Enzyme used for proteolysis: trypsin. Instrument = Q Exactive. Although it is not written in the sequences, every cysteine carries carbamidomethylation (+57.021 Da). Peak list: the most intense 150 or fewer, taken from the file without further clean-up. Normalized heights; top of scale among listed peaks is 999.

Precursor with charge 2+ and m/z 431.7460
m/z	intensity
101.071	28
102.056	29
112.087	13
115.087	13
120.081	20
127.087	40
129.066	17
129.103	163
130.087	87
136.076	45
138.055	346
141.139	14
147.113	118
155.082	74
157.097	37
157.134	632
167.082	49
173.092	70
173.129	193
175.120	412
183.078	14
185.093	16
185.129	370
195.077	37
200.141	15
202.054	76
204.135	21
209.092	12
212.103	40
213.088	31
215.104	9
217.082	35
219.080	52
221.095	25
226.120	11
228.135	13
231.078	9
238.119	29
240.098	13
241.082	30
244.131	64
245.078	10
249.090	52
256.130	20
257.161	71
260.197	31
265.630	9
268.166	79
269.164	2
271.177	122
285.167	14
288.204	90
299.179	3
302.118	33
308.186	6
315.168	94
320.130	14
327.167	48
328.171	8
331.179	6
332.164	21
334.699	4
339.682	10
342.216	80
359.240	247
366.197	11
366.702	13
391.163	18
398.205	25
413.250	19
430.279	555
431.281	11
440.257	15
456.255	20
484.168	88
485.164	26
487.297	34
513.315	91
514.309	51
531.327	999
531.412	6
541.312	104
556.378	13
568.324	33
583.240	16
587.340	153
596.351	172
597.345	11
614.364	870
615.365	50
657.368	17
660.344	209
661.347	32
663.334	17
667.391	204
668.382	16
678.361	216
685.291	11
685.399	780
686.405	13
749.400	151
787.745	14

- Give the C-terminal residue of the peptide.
  The residue is arginine (R).

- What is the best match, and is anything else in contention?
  {"LAM[Oxidation]TAAIR": 0.99}

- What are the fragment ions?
  y5 (531.33), y6-CH4SO (614.36), y7-CH4SO (685.40), a2 (157.13), y1 (175.12), b2 (185.13), y3 (359.24), y6 (678.36), y7 (749.40), y2-NH3 (271.18), y5-H2O (513.32), y2 (288.20), y3-NH3 (342.22), b3-CH4SO (268.17), int(TA-H2O) (155.08), y5-H2O^2 (257.16), int(TA) (173.09), int(TAA) (244.13), int(AM[Oxidation]) (219.08), int(M[Oxidation]T) (249.09), y6-CH4SO+i (615.37), int(AM[Oxidation]T-H2O) (302.12), int(M[Oxidation]T-CO) (221.10), b3 (332.16), y4-NH3 (413.25), int(AM[Oxidation]TA) (391.16), int(AM[Oxidation]T) (320.13), y7-CH4SO+i (686.41), imm. R-NH3 (112.09), int(TAA-H2O) (226.12), y7-H2O^2 (366.20), y6^2 (339.68), int(M[Oxidation]T-H2O) (231.08)

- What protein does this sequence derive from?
  Class II fructose-1,6-bisphosphate aldolase (fba, A0A0B7GVL6, Treponema phagedenis), residues 284 to 291 (shared; other genes: 3).

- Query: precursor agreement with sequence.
  Theoretical m/z 431.7444; mass error +3.7 ppm.

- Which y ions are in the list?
  y1, y2, y3, y5, y6 and y7.